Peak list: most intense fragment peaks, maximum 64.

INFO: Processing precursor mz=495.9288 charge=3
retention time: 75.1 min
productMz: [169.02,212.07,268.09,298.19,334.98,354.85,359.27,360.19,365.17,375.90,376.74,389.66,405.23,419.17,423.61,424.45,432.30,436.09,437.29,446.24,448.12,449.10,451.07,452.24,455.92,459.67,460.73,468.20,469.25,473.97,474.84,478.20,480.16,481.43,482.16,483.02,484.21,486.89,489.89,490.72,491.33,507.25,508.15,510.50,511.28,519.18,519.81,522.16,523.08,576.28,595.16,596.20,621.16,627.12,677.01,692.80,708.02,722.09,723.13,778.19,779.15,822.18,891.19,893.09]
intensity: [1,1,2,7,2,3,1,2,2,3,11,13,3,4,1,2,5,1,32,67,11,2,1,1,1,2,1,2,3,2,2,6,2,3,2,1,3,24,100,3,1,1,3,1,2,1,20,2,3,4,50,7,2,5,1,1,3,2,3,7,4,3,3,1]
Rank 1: [+229.1629]-DFANTLFIC[+57.0215]R
Confidence: 98%
Formula: C64[13C]4H105N16[15N]O18S
Monoisotopic mass: 1484.7649 Da
Mass error: -0.2 ppm
Residues whose order the peaks leave open: D1-N4, C9-R10
Explained peaks:
y4²⁺: 298.19
y5²⁺: 354.85
b5²⁺: 389.66
y6²⁺: 405.23
b6-H2O²⁺: 437.29
b6²⁺: 446.24
y3: 448.12
y3 iso1: 449.10
parent-H2O³⁺: 489.89
b7²⁺: 519.81
b8²⁺: 576.28
y4: 595.16
y4 iso1: 596.20
b5: 778.19
b5 iso1: 779.15
b6: 891.19

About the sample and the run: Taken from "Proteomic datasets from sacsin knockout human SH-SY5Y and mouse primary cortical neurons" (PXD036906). The biological material was derived from Mus musculus. Lysates acetone precipitated, reduced, alkylated, trypsin digested, TMT labelled and mixed, high pH reversed-phase fractionated into 24 concatenated fractions; nanoLC C18 on Orbitrap Fusion Lumos in SPS-MS3 mode. The proteins were cleaved with trypsin. MS/MS fragmentation: CID. Fragment masses are of low resolution, good to about 0.5 m/z.